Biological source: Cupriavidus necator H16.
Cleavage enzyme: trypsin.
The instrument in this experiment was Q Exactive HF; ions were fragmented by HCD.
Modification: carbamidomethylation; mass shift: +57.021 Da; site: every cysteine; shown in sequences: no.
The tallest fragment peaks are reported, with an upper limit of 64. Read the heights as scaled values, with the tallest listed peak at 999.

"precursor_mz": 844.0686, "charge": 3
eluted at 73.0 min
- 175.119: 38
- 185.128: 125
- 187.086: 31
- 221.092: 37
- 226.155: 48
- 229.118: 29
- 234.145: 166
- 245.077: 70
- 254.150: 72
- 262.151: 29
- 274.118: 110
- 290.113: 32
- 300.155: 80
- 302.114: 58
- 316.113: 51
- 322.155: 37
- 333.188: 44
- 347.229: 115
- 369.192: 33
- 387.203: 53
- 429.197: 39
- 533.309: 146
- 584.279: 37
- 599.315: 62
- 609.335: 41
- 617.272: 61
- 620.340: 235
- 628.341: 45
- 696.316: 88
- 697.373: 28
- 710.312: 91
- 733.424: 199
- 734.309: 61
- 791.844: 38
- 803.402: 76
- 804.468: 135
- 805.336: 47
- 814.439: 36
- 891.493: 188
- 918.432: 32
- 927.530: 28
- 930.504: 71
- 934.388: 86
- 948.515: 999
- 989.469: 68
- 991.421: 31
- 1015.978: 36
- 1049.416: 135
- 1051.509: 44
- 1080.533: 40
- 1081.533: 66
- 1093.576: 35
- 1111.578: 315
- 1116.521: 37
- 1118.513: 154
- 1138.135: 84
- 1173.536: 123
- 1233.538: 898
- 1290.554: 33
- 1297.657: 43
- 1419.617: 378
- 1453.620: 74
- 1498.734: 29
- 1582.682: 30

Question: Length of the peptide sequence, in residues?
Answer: Its length is 22 residues.

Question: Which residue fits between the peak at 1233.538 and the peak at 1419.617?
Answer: Measured gap 186.079 versus residue mass 186.079: a match to tryptophan (W).

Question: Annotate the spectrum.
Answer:
m/z 234.145: y2
m/z 347.229: y3
m/z 533.309: y4
m/z 620.340: y5
m/z 733.424: y6
m/z 804.468: y7
m/z 891.493: y8
m/z 948.515: y9
m/z 1111.578: y10
m/z 1297.657: y11
m/z 1015.978: y17^2+
m/z 1051.509: y18^2+
m/z 1173.536: y20^2+
m/z 185.128: b2
m/z 300.155: b3
m/z 429.197: b4
m/z 803.402: b7
m/z 918.432: b8
m/z 989.469: b9
m/z 1118.513: b10
m/z 1233.538: b11
m/z 617.272: b11^2+
m/z 1419.617: b12
m/z 710.312: b12^2+
m/z 1582.682: b13
m/z 791.844: b13^2+
m/z 930.504: y9-H2O
m/z 1093.576: y10-H2O
m/z 221.092: internal YG
m/z 229.118: internal LD
m/z 245.077: internal DE
m/z 274.118: internal SW
m/z 302.114: internal DW
m/z 316.113: internal DEA
m/z 369.192: internal LSW-H2O
m/z 387.203: internal LSW

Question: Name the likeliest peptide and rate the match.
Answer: {"ALDEAFRDAEDWYGSALSWLSK": "very strong, 99%"}

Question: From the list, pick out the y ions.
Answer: y2, y3, y4, y5, y6, y7, y8, y9, y10, y11, y17, y18 and y20.

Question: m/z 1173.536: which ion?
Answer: You are looking at y20^2+ at m/z 1173.536, which corresponds to the last 20 residues (DEAFRDAEDWYGSALSWLSK), charge 2+.

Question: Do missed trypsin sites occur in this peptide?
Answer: Uncut after R7; total 1.